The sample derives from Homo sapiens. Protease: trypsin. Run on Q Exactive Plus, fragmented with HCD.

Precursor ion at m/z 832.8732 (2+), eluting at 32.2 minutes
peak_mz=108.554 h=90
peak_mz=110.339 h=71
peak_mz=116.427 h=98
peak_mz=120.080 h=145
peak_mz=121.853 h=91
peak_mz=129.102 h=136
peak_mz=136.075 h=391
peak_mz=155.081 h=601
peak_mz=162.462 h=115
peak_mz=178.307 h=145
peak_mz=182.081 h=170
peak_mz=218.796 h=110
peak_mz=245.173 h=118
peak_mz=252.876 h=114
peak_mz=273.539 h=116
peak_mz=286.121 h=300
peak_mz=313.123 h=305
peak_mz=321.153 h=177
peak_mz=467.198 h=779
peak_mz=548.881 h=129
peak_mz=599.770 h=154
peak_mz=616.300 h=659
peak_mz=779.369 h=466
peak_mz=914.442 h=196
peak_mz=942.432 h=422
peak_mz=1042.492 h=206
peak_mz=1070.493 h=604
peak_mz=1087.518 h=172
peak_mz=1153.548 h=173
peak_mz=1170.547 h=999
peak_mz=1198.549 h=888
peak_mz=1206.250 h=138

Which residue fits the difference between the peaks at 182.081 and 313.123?
They sit 131.042 apart, and that matches methionine (M) (residue mass 131.040).

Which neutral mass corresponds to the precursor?
1663.732 Da, calculated as (m/z − 1.00728) × 2.

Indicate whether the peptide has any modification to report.
No, none.

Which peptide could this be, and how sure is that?
* RSGSLDYYQQPGMY (0.99)

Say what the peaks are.
mz,ion
1170.547,a10
1198.549,b10
467.198,y4
616.300,b6
1070.493,b9
155.081,PG internal
779.369,b7
942.432,b8
136.075,Y immonium
313.123,y2
286.121,PGM internal
1042.492,a9
914.442,a8
182.081,y1
599.770,b10^2